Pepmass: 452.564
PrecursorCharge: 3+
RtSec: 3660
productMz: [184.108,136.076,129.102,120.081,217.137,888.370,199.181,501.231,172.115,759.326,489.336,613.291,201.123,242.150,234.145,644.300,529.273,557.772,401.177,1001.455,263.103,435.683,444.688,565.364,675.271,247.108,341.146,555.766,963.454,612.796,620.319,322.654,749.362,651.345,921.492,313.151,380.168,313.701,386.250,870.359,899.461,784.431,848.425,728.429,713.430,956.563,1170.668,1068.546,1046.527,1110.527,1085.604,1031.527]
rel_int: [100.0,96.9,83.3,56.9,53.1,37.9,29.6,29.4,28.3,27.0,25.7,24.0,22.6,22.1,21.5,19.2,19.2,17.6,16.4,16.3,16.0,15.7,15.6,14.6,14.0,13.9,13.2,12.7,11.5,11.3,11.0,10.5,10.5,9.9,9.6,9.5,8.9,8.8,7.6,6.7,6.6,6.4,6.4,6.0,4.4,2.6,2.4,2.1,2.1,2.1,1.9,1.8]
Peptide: LQLLEDDKEN[Ammonia-loss]R
Certainty: likely
Precursor neutral mass: 1354.670 Da
Peak identities: 401.177 y3 | 529.273 y4 | 644.300 y5 | 322.654 y5^2 | 759.326 y6 | 380.168 y6^2 | 888.370 y7 | 444.688 y7^2 | 1001.455 y8 | 501.231 y8^2 | 557.772 y9^2 | 242.150 b2 | 870.359 y7-18 | 435.683 y7-18^2 | 612.796 y10-18^2 | 613.291 y10-17^2

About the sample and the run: The sample is from Homo sapiens. Conditions of this sample: strain: MDA-MB-231; material: cell lysate; extract: RNA pull-down with biotinylated antisense probe, on-bead tryptic digest. The proteins underwent trypsin digestion. MS instrument: Orbitrap Exploris 480 | fragmentation: HCD.